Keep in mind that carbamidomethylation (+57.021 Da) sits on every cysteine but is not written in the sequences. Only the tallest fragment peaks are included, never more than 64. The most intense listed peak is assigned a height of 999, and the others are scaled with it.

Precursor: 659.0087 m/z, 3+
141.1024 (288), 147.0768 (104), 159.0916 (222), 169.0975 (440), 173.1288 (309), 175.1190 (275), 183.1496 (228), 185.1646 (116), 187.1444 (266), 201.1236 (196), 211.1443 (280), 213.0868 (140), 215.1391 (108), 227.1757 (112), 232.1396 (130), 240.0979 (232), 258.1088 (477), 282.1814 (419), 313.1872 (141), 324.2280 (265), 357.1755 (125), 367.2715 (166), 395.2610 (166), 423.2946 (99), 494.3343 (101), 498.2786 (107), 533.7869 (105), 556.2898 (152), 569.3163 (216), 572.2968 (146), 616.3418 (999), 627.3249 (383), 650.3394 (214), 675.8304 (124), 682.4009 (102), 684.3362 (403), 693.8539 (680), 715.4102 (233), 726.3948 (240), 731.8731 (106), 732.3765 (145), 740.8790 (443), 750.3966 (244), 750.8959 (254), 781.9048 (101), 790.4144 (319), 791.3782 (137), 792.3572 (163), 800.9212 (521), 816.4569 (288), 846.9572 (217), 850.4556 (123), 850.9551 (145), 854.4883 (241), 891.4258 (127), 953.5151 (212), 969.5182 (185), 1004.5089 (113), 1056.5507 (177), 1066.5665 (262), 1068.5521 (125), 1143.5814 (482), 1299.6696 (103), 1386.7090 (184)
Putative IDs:
1. SSTVTLSGVSSDKVAAFYR (99%)
Calculated mass: 1974.0058 Da | Precursor error: -0.8 ppm | Share of listed intensity explained: 37% | Source protein: Uncharacterized protein (FRAAL6191, Q0RCL0) | Position in protein: 128-146 | Species: Frankia alni | Precursor neutral mass: 1974.004 Da | Order not shown by the fragments: S1-T3, G8-V9, A16-Y18
Ions assigned:
m/z 693.8539: y13++
m/z 800.9212: y15++
m/z 1143.5814: y10
m/z 258.1088: b3-H2O
m/z 627.3249: y5
m/z 175.1190: y1
m/z 750.8959: y14++ iso1
m/z 750.3966: y14++
m/z 854.4883: y7
m/z 726.3948: y6
m/z 650.3394: y12++
m/z 969.5182: y8
m/z 1386.7090: y13
m/z 1056.5507: y9
m/z 556.2898: y4
m/z 572.2968: y10++
m/z 850.9551: y16++ iso1
m/z 357.1755: b4-H2O
m/z 850.4556: y16++
m/z 147.0768: a2
m/z 1299.6696: y12

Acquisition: Species: Frankia alni ACN14a. Sample conditions: strain: ACN14a. The peptides come from proteins digested with trypsin. The mass spectrometer used for acquisition was Q Exactive.